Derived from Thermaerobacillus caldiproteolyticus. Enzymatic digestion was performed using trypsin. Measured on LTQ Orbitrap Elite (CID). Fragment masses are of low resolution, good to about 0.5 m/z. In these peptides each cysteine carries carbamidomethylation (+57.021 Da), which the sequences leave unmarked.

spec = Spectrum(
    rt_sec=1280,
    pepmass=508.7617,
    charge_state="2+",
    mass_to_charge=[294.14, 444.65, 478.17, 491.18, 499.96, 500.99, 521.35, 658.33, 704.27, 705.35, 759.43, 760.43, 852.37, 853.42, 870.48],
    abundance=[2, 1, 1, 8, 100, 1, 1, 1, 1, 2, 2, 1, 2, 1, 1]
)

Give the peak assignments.
y6+ 759.43 | b4-H2O+ 478.17 | b6-H2O+ 705.35 | b7-H2O+ 852.37 | prec-H2O++ 499.96 | y6+ isotope 760.43

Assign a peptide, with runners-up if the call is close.
EQTHQVFK
ID confidence: confident, 99%
Could also be: nothing close

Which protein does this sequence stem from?
2-iminobutanoate/2-iminopropanoate deaminase (HNR31_003520, A0A7V9Z9V0), residues 47 to 54.

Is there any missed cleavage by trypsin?
None.

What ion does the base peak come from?
The ion at m/z 499.96 is prec-H2O++, corresponding to the whole peptide after loss of water.

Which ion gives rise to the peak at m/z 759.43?
Ion: y6+. m/z: 759.43. Corresponds to the last 6 residues (THQVFK), charge 1+.